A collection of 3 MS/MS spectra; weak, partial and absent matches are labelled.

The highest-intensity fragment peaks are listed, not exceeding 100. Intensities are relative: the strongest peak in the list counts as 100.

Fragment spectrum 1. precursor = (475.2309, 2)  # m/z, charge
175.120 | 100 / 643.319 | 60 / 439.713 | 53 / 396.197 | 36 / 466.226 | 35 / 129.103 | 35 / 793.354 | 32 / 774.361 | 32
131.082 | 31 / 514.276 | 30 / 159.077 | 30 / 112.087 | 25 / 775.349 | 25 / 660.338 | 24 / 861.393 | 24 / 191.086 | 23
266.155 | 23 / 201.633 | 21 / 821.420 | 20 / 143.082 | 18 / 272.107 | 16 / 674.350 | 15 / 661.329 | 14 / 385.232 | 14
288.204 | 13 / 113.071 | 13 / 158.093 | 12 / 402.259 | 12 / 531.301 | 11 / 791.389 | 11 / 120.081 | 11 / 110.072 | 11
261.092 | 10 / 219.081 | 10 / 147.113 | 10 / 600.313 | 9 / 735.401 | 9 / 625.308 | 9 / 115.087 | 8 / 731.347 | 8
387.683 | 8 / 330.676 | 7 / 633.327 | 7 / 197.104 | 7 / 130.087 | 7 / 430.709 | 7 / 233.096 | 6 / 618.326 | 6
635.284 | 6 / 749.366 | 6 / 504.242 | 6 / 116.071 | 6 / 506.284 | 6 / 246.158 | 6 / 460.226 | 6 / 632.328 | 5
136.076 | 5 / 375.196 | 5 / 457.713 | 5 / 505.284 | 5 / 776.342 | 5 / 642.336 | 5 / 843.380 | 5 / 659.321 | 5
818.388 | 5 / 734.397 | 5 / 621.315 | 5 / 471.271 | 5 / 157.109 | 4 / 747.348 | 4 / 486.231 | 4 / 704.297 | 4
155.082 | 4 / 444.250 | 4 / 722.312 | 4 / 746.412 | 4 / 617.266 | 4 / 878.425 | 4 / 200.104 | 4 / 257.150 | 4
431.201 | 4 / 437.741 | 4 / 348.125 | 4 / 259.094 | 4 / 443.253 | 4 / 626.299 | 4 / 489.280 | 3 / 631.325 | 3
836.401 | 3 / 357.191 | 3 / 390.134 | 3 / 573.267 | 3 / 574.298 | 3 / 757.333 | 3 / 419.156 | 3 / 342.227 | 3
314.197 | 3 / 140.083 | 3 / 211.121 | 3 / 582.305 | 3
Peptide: ASMEEARR
Estimated probability: 0.99
Chemical formula: C36H64N14O14S
Error: +2.7 ppm
Bonds covered: 6 of 7
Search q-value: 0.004
Termini: one end was not made by the enzyme
What each peak is: {"imm(R-NH3)": 112.087, "a2": 131.082, "y1-H2O": 157.109, "y1-NH3": 158.093, "b2": 159.077, "y1": 175.120, "internal-SM-CO": 191.086, "internal-SM": 219.081, "internal-ME-CO": 233.096, "y4-H2O++": 257.150, "internal-EE": 259.094, "internal-ME": 261.092, "y4++": 266.155, "b3-H2O": 272.107, "y2-NH3": 314.197, "y5++": 330.676, "internal-SME": 348.125, "internal-EAR": 357.191, "y3-NH3": 385.232, "y6-NH3++": 387.683, "internal-MEE": 390.134, "y6++": 396.197, "y3": 402.259, "y7-H2O++": 430.709, "y7-NH3++": 431.201, "y7++": 439.713, "precursor-H2O++": 466.226, "internal-EEAR": 486.231, "y4-NH3": 514.276, "y4": 531.301, "y5-H2O": 642.336, "y5-NH3": 643.319, "a7": 747.348, "b7-H2O": 757.333, "y6-NH3": 774.361, "b7": 775.349, "y6": 791.389, "y7-NH3": 861.393, "y7": 878.425}

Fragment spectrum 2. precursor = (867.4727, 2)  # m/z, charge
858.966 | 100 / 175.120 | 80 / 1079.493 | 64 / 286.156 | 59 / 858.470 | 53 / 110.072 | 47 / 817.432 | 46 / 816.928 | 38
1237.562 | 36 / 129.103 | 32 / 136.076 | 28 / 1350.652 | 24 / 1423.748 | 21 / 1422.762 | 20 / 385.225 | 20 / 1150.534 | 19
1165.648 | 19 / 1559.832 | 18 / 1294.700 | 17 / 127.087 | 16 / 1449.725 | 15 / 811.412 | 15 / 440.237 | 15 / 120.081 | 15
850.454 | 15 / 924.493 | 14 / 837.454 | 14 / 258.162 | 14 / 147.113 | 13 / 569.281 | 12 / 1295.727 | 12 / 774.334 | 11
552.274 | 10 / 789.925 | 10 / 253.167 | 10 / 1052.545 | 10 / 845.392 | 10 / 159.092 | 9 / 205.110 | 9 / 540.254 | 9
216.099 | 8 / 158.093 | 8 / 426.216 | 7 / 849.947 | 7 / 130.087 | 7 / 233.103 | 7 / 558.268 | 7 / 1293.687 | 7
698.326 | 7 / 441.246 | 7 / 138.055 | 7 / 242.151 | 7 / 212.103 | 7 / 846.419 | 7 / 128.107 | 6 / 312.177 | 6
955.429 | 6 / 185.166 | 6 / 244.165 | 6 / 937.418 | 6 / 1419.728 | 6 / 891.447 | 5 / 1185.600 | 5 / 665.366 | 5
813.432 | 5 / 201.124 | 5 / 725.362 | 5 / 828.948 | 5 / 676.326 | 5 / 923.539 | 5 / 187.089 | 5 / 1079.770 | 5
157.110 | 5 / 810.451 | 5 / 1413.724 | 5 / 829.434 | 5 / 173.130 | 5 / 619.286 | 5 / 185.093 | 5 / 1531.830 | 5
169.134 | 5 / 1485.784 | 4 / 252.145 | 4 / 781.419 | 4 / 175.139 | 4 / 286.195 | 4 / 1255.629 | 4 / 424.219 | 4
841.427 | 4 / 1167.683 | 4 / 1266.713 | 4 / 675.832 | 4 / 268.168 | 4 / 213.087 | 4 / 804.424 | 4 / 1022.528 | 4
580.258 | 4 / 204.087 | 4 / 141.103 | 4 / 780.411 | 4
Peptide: (+42.01)-LREQLQLLEEQHR
Estimated probability: 0.75
What each peak is: {"imm(H)": 110.072, "a1": 128.107, "y1-H2O": 157.110, "y1-NH3": 158.093, "y1": 175.120, "y2": 312.177, "b3-NH3": 424.219, "y3": 440.237, "b3": 441.246, "b4-NH3": 552.274, "y4": 569.281, "b5-NH3": 665.366, "y5": 698.326, "b12++": 780.411, "y12-NH3++": 781.419, "y12++": 789.925, "b6": 810.451, "y6": 811.412, "precursor-H2O++": 858.470, "precursor-NH3++": 858.966, "b7": 923.539, "y7": 924.493, "y8": 1052.545, "b9": 1165.648, "a10": 1266.713, "y10": 1293.687, "b10": 1294.700, "b11": 1422.762, "a12": 1531.830, "b12": 1559.832}

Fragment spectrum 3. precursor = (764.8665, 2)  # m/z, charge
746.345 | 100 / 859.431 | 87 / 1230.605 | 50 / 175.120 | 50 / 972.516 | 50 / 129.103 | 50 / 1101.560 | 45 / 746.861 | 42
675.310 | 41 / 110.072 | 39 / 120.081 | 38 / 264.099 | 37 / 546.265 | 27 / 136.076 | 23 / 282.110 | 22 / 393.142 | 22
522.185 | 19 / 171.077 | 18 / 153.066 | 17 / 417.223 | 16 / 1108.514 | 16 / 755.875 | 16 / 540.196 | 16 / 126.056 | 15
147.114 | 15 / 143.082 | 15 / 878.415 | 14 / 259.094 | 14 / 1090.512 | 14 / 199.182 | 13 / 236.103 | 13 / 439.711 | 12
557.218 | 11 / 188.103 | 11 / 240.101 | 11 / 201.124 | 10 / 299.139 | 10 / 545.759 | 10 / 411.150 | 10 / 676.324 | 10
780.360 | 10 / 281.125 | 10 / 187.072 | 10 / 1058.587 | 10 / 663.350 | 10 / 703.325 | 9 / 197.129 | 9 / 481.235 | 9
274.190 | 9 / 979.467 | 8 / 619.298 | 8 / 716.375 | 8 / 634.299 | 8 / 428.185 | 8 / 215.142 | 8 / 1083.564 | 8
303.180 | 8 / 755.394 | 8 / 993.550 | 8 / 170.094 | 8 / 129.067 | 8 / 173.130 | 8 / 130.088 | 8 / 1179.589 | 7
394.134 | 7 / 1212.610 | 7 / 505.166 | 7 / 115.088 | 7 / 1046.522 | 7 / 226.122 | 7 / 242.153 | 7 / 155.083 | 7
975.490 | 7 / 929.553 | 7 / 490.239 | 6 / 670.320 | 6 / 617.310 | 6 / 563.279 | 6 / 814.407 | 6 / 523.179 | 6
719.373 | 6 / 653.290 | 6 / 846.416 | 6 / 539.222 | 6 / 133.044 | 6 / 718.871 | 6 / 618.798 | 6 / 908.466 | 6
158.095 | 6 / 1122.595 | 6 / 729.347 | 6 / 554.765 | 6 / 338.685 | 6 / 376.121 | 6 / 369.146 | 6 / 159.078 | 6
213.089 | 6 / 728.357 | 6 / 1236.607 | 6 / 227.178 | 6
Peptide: (+42.01)-QQEELLAEENQR
Estimated probability: 0.60
What each peak is: {"a1": 143.082, "y1-NH3": 158.095, "b1": 171.077, "y1": 175.120, "internal-LL-CO": 199.182, "internal-LL": 227.178, "internal-EE": 259.094, "b2-H2O": 281.125, "b2-NH3": 282.110, "b2": 299.139, "y2": 303.180, "b3-NH3": 411.150, "y3": 417.223, "b3": 428.185, "b4-NH3": 540.196, "y4": 546.265, "b4": 557.218, "y5": 675.310, "y6": 746.345, "y7": 859.431, "y8": 972.516, "y9": 1101.560, "y10": 1230.605}

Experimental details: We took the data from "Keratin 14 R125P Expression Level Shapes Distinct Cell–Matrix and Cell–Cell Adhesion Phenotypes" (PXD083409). The sample under study is from Homo sapiens. Proteins were digested with trypsin. Note that the instrument was Q Exactive HF.